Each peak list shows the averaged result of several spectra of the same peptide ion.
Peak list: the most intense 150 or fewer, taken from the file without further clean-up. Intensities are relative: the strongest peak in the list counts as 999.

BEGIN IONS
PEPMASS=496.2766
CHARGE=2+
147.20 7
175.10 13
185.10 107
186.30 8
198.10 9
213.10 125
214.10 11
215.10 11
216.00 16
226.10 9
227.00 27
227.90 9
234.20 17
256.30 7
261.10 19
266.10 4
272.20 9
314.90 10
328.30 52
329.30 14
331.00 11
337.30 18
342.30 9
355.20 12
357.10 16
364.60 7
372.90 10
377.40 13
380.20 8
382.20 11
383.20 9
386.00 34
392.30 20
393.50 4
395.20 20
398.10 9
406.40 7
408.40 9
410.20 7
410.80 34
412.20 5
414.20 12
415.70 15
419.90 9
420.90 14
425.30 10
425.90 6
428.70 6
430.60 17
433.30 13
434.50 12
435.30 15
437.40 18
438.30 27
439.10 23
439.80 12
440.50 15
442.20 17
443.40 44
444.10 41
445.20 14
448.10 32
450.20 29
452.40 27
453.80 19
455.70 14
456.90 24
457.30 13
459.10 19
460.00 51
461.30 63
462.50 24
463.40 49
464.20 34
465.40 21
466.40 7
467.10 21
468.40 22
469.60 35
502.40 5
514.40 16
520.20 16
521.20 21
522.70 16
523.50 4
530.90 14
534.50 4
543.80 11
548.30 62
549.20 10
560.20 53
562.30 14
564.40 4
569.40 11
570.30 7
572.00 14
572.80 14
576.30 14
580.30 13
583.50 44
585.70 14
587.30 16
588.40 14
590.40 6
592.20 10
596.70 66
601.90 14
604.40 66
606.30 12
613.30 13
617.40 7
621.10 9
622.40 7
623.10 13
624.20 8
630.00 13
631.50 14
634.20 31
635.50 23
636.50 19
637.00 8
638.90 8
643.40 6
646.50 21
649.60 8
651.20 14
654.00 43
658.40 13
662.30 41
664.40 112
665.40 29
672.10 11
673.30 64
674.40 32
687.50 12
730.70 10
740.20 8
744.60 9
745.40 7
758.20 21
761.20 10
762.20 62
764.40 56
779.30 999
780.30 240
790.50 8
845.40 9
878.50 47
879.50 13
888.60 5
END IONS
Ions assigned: 664.40 (y6); 779.30 (y7); 878.50 (y8); 213.10 (b2); 328.30 (b3); 548.30 (b5); 646.50 (y6-H2O); 185.10 (a2); 549.20 (b5 iso1); 665.40 (y6 iso1); 780.30 (y7 iso1); 879.50 (y8 iso1)
Match: IVDYGPISK
Certainty: fairly high, 95%
Share of listed intensity explained: 43%; Species: Schizosaccharomyces pombe

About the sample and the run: The biological source of the sample is Schizosaccharomyces pombe. Fragment ions were generated by CID. Fragment m/z values are accurate only to about 0.5.